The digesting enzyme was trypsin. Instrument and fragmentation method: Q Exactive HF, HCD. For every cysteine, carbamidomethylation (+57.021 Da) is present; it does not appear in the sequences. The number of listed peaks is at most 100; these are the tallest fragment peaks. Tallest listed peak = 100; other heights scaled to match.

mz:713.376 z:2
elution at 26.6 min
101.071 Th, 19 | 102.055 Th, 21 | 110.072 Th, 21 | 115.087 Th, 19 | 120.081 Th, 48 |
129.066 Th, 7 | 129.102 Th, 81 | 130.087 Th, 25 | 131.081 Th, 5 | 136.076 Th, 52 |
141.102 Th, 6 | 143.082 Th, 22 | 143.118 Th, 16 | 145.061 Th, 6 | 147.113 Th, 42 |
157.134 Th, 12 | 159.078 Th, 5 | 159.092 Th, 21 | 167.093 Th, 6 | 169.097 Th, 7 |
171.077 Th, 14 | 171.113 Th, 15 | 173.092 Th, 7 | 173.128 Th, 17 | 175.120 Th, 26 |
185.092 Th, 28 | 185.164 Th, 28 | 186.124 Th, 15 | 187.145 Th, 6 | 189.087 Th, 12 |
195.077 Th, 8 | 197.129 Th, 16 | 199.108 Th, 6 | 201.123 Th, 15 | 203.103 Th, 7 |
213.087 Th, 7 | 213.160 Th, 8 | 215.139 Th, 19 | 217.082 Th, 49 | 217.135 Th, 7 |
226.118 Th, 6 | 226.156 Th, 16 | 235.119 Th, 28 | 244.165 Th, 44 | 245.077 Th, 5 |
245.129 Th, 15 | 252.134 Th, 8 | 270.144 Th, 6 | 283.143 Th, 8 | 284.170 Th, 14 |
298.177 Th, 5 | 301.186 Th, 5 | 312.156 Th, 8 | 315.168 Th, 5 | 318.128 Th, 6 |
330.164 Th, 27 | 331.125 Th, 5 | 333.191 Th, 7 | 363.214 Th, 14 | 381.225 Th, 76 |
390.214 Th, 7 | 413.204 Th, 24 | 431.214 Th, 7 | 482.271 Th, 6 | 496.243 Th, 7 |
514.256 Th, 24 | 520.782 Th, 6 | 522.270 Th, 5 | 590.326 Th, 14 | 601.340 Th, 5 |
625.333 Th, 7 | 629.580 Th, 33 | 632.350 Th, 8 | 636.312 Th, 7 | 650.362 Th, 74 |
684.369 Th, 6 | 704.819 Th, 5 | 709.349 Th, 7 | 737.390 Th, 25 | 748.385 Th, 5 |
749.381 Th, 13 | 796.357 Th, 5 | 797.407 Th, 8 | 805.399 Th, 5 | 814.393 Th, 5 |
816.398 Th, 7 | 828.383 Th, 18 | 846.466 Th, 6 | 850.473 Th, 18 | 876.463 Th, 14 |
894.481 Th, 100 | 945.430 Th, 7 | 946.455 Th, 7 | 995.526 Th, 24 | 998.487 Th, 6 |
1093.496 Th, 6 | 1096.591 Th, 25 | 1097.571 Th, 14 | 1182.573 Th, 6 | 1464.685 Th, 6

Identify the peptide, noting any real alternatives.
{"TDITTPFPATPHK": 0.99}

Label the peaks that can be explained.
147.113: y1; 284.170: y2; 381.225: y3; 482.271: y4; 650.362: y6; 894.481: y8; 995.526: y9; 1096.591: y10; 217.082: b2; 330.164: b3; 431.214: b4; 129.102: y1-H2O; 130.087: y1-NH3; 363.214: y3-H2O; 632.350: y6-H2O; 390.214: y7-H2O(2+); 876.463: y8-H2O; 312.156: b3-H2O; 413.204: b4-H2O; 514.256: b5-H2O; 189.087: a2; 252.134: int. PAT-H2O; 270.144: int. PAT; 110.072: imm H; 120.081: imm F

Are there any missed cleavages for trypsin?
No site was missed.

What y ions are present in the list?
y1, y2, y3, y4, y6, y8, y9 and y10.

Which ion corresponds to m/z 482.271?
m/z 482.271: y4, the last 4 residues (TPHK), charge 1+.

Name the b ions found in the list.
b2, b3 and b4.